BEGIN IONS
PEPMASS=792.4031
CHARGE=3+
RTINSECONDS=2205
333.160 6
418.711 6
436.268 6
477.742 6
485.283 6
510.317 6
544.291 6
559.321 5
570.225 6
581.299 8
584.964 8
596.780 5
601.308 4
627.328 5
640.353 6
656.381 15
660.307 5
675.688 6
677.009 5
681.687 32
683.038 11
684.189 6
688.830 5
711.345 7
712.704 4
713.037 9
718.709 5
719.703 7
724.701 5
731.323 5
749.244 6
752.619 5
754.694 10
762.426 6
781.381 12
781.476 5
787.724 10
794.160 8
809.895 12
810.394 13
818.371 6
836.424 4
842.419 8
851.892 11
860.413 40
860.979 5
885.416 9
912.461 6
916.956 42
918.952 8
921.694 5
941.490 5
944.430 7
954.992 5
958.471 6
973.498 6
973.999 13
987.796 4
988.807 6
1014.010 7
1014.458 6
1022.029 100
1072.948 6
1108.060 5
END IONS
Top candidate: FGQPLITGSVLTFEHSENDRK
Confidence: 90%
Modified residues: none
Formula: C105H163N29O34
Monoisotopic mass: 2374.1917 Da
Bonds covered: 8 of 20
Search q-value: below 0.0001
Order not shown by the fragments: F1-Q3, S9-F13, H15-K21
Assignments:
333.16,b3
656.38,b6
681.69,y18^3+
731.32,y6-17
781.38,y13^2+
809.90,y14^2+
810.39,y14^2+ M+1
851.89,y15-17^2+
860.41,y15^2+
885.42,y7
916.96,y16^2+
973.50,y17^2+
974.00,y17^2+ M+1
1014.46,y8
1022.03,y18^2+

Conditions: organism=Flavobacterium sp. F52. The sample: strain: DSM2064 (UW101); material: whole cells; medium: minimal A medium with glucose. Protease: trypsin. Acquired on Orbitrap Fusion.